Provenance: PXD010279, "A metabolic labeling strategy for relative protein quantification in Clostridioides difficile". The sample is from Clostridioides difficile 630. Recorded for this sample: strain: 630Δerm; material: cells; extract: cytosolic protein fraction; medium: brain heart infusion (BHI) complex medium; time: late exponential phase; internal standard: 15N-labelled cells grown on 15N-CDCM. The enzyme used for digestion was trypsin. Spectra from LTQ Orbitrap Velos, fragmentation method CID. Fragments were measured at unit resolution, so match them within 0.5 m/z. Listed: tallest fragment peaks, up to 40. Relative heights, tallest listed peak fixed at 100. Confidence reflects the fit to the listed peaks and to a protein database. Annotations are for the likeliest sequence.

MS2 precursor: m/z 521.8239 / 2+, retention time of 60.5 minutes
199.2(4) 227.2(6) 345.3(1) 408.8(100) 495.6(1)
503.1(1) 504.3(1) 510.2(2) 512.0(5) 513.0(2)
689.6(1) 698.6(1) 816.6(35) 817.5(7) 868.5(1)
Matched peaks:
199.2: a2
227.2: b2
345.3: y3
408.8: y7^2
816.6: y7
817.5: y7 M+1
868.5: b8
Call: LLPNFIAVR (very likely, 90%)
Molecular formula: C50H83N13O11
Theoretical neutral mass: 1041.6335 Da
Mass error: -0.2 ppm
Explained intensity: 92%
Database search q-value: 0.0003
Protein's organism: Clostridioides difficile
Residues the ladder does not order: P3-I6, A7-V8